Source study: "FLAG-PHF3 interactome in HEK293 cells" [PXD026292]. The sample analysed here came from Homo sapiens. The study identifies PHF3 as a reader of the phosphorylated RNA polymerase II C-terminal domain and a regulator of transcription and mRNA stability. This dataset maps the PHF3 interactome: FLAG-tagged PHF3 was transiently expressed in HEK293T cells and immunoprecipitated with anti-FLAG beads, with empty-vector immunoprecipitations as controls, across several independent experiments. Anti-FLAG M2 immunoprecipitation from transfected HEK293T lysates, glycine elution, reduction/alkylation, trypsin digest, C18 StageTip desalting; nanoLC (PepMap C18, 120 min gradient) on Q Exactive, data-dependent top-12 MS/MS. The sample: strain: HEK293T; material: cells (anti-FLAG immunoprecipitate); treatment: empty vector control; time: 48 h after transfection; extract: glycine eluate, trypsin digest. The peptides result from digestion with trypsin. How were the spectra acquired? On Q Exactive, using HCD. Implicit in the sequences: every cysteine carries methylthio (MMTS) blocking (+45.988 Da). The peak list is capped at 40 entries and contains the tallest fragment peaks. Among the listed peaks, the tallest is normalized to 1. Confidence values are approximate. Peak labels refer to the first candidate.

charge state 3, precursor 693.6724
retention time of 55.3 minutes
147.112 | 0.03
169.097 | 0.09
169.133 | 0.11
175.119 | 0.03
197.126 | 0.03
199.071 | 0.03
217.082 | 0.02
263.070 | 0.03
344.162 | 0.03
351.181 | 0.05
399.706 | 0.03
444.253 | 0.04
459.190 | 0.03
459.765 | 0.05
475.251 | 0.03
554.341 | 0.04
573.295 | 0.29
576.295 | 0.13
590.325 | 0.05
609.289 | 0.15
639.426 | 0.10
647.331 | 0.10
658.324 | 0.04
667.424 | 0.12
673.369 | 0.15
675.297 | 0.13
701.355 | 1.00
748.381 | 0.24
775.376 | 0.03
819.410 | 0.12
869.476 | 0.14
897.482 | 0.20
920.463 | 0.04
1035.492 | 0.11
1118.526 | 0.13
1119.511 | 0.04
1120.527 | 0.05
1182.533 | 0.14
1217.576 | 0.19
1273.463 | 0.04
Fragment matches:
| m/z | ion |
|---|---|
| 147.112 | y1+ |
| 475.251 | y4+ |
| 576.295 | y5+ |
| 647.331 | y6+ |
| 748.381 | y7+ |
| 819.410 | y8+ |
| 920.463 | y9+ |
| 1035.492 | y10+ |
| 1182.533 | y11+ |
| 444.253 | b4+ |
| 573.295 | b5+ |
| 701.355 | b6+ |
| 351.181 | b6++ |
| 399.706 | b7++ |
| 897.482 | b8+ |
| 1118.526 | y11-CH4SO+ |
| 869.476 | a8+ |
| 169.133 | int(PV-CO) |
| 197.126 | int(PV) |
| 199.071 | int(SE-H2O) |
| 217.082 | int(SE) |
| 263.070 | int(M(ox)D) |
| 344.162 | int(PVM(ox)) |
| 459.190 | int(PVM(ox)D) |
What it could be:
1) RSLSEQPVM(ox)DTATATEQAK (99%)
Modifications: oxidation on M9 | Molecular formula: C84H143N25O34S | Error: +0.2 ppm | Matched intensity: 71% | Bonds covered: 13 of 18 | Protein: Negative elongation factor E (NELFE, P18615) | Protein's organism: Homo sapiens | Stretches of unproven order: R1-S4, E16-A18